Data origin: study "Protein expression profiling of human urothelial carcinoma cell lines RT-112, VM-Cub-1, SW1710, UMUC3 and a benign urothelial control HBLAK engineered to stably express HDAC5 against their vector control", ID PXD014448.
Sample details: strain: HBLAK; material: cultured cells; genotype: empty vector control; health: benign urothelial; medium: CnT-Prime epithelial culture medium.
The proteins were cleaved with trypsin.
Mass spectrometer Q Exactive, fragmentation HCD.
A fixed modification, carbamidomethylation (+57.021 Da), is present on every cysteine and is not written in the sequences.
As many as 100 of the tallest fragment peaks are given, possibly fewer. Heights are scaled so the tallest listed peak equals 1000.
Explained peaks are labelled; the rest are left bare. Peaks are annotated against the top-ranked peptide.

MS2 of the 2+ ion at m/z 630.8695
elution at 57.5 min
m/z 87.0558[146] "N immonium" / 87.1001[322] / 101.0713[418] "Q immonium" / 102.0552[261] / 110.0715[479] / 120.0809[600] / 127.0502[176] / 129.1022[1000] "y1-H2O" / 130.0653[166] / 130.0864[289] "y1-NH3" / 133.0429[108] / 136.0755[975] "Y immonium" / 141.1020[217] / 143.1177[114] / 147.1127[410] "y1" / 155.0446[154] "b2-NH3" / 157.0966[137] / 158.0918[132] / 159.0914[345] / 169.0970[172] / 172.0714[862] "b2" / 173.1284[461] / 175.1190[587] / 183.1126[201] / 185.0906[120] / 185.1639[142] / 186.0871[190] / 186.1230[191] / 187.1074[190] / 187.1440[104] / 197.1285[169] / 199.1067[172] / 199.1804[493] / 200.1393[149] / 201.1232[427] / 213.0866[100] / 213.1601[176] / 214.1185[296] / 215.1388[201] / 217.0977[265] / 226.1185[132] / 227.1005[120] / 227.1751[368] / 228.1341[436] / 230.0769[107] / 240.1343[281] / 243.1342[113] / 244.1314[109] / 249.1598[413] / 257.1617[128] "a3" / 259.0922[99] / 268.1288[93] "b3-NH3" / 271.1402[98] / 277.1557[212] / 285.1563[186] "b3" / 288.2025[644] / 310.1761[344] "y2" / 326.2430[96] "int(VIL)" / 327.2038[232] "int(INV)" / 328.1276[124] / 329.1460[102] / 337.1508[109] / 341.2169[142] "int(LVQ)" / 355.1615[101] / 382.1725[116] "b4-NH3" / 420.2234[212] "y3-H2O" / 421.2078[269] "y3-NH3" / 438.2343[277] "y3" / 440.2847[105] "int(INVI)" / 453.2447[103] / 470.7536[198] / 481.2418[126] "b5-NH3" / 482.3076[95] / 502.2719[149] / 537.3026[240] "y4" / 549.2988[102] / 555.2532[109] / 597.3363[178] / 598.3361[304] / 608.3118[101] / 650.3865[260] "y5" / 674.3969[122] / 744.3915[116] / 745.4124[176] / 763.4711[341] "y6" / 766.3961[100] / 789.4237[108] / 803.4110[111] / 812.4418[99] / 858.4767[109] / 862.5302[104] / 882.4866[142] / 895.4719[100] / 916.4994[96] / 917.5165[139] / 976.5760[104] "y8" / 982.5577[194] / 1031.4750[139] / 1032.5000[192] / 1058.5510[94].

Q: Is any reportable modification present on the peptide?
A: No modifications to list.

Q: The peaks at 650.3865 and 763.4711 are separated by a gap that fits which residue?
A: The observed gap, 113.0846, agrees with the residue mass of leucine or isoleucine (L/I), 113.0841.

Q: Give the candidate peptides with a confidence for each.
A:
* GNINVILVQYK [high, 99%]

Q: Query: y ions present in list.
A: y1, y2, y3, y4, y5, y6 and y8.

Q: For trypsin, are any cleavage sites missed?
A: Zero missed sites.

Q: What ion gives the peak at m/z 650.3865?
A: m/z: 650.3865 | Ion: y5 | Description: the last 5 residues (LVQYK), charge 1+